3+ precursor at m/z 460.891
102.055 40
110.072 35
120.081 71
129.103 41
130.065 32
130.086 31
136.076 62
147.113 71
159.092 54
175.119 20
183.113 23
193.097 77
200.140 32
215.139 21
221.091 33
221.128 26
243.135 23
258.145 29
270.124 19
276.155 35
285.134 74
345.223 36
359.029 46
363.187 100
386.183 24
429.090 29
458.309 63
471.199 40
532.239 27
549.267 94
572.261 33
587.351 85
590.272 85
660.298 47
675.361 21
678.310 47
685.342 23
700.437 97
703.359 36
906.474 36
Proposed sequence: FHTFGLEWSEK 0.99
Elemental formula: C66H89N15O18; Theoretical neutral mass: 1379.6510 Da; Share of listed intensity explained: 58%; Bonds covered: 8 of 10; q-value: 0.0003; Protein match: GH16 domain-containing protein (SMACR_09536, A0A8S8ZFP8); Location: 335-345
What each peak is: {"y3": 363.187, "y4": 549.267, "b5": 590.272, "b2": 285.134, "Imm-F": 120.081, "y1": 147.113, "Imm-W": 159.092, "y5-H2O": 660.298, "y5": 678.310, "y1-H2O": 129.103, "Imm-E": 102.055, "b6": 703.359, "y2": 276.155, "Imm-H": 110.072, "b5-H2O": 572.261, "y1-NH3": 130.086, "y2-H2O": 258.145, "y4-NH3": 532.239, "b3": 386.183, "b6-H2O": 685.342, "internal LE": 243.135, "a6": 675.361, "internal LE-CO": 215.139}

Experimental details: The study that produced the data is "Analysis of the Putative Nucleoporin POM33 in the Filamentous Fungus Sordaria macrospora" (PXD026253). Sample from Sordaria macrospora. Sample details: material: mycelium; medium: biomalt maize medium (BMM), liquid; time: 3 days growth; extract: anti-TagRFP-T pulldown, in-gel tryptic digest. Digestion protease: trypsin. Source instrument: Q Exactive HF. Peaks come from MaxQuant's processed lists, in which most multiply charged fragments are given as 1+.